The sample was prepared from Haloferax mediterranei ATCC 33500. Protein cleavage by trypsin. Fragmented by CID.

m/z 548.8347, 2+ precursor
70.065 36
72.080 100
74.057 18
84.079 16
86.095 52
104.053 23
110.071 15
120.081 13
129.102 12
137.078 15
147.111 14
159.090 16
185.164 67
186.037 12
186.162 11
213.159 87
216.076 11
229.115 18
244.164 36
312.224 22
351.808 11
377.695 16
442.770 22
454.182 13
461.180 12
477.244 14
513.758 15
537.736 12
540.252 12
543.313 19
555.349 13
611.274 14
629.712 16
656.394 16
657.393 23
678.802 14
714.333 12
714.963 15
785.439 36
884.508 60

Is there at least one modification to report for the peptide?
No reportable modification.

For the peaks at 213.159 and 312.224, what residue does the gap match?
The gap is 99.065, which matches valine (V), residue mass 99.068.

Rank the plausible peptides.
* VLVELGIEPK (confidence 0.99)

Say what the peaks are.
147.111 is y1, 244.164 is y2, 543.313 is y5, 656.394 is y6, 785.439 is y7, 884.508 is y8, 213.159 is b2, 312.224 is b3, 129.102 is y1-H2O, 185.164 is a2, 70.065 is imm(P), 72.080 is imm(V), 84.079 is imm(K-NH3), 86.095 is imm(L/I)

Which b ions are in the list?
b2 and b3.

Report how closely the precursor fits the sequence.
The calculated value is m/z 548.8343, and the resulting error is +0.8 ppm.

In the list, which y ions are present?
y1, y2, y5, y6, y7 and y8.

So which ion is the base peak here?
m/z 72.080: imm(V), the immonium ion of valine.